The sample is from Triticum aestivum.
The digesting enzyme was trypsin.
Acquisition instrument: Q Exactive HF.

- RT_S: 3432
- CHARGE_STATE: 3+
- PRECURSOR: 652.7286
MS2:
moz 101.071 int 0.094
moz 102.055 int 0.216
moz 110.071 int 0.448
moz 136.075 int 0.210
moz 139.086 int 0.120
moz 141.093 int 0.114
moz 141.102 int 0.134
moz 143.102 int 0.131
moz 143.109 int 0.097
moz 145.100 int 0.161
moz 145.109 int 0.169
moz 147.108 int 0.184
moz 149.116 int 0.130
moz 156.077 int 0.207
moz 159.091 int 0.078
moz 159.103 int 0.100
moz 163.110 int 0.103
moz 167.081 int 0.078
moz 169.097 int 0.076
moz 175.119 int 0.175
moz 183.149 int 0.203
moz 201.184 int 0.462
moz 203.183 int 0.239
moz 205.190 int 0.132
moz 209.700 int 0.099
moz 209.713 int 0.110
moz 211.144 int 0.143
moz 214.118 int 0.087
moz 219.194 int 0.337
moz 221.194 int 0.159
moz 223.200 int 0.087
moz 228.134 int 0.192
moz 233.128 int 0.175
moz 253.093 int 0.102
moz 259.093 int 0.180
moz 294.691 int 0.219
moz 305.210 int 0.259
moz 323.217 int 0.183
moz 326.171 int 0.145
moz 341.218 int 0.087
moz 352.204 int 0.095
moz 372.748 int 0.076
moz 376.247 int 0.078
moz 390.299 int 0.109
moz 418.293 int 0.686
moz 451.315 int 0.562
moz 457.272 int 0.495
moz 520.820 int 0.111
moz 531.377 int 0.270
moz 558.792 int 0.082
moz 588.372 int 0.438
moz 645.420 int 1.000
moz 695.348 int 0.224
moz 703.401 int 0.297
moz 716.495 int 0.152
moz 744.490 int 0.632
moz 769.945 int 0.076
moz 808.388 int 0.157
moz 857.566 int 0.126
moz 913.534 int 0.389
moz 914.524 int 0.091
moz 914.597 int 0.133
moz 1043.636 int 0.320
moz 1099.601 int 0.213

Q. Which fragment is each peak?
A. 645.420 [b3], 418.293 [b1], 744.490 [b4], 451.315 [y1], 457.272 [y5²⁺], 110.071 [Imm-H], 588.372 [y2], 913.534 [y5], 1043.636 [b7], 703.401 [y3], 531.377 [b2], 305.210 [intact tag], 294.691 [y2²⁺], 102.055 [Imm-E], 1099.601 [y7], 183.149 [int PI-CO], 228.134 [int IN], 716.495 [a4], 326.171 [int PID], 211.144 [int PI], 914.597 [b6], 857.566 [b5], 390.299 [a1], 253.093 [int DH], 352.204 [y3²⁺], 214.118 [int NV], 769.945 [y11²⁺]

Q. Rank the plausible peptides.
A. [+304.2054]-IINVIGEPIDHK[+304.2054]
Confidence: 99%

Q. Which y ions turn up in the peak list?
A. y1, y2, y3, y5, y7 and y11.

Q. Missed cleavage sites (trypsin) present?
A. Zero.

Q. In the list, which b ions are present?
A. b1, b2, b3, b4, b5, b6 and b7.